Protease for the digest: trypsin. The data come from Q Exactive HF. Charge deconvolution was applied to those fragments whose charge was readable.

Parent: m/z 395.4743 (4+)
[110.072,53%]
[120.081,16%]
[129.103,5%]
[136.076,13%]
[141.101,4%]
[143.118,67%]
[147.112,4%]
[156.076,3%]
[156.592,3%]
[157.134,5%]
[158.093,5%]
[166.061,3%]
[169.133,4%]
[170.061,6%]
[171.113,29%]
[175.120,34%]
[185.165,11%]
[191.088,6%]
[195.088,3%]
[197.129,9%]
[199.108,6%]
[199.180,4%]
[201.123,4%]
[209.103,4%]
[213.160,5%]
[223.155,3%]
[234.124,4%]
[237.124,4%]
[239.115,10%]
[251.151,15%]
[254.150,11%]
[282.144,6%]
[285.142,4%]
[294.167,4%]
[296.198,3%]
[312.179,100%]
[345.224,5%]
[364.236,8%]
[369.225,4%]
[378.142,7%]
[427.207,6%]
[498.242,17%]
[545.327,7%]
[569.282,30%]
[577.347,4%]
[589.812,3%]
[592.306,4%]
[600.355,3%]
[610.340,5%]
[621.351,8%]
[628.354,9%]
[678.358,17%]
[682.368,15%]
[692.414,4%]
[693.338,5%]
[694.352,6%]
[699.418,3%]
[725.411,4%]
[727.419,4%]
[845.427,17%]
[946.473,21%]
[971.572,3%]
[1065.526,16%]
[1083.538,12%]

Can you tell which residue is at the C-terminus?
Residue: arginine (R).

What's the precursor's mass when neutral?
It is 1577.868 Da, since (m/z − 1.00728) × 4 gives that value.

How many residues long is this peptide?
Number of residues: 14.

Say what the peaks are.
y1 (175.12), y2 (312.18), y2²⁺ (156.59), y3 (427.21), y4 (498.24), y5 (569.28), y5²⁺ (285.14), y6 (682.37), y7 (845.43), y8 (946.47), y9 (1083.54), b2 (171.11), y1-NH3 (158.09), y2-H2O (294.17), y9-H2O (1065.53), y10-H2O²⁺ (589.81), a2 (143.12), int VL-CO (185.17), int VL (213.16), int LH-CO (223.16), int HT (239.12), int LH (251.15), int LLH (364.24), imm. H (110.07), imm. Y (136.08)

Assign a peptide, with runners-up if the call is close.
VAVLLHTYLAADHR
ID confidence: high